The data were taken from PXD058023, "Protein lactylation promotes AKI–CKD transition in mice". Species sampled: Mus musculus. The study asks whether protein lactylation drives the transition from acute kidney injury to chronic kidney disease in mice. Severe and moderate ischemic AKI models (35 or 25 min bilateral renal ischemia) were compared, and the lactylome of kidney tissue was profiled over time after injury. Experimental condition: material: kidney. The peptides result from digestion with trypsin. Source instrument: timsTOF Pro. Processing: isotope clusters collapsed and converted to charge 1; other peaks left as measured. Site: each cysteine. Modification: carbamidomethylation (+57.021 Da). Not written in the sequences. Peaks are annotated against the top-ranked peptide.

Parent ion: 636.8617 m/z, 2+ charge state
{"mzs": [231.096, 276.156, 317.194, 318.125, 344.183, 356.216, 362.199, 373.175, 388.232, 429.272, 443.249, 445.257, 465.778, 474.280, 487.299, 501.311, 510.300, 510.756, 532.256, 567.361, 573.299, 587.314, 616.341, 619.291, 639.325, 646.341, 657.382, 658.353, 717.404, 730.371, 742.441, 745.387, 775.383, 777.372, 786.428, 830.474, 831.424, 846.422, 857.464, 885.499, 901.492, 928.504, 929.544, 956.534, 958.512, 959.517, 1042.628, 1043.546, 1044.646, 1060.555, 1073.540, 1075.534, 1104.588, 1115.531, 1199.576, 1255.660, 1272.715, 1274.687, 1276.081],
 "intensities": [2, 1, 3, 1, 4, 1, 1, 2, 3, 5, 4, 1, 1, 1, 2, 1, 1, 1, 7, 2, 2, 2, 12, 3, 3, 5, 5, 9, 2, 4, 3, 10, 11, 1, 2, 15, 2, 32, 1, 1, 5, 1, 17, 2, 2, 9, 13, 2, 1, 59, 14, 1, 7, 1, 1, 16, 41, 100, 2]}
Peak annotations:
317.194: y3
388.232: y4
487.299: y5
616.341: y6
830.474: y7
929.544: y8
1042.628: y9
231.096: b2
344.183: b3
443.249: b4
657.382: b5
786.428: b6
885.499: b7
956.534: b8
1272.715: p
Match: TEIVK(+86.04)EVAAAR, 90%
PTMs: hydroxyisobutyrylation on K5
Monoisotopic mass: 1271.7085 Da
Precursor mass error: +0.3 ppm
Share of listed intensity explained: 27%
From protein: DCC-interacting protein 13-beta (Appl2, Q8K3G9)
Position in protein: 161-171
Species: Mus musculus
Precursor neutral mass: 1271.709 Da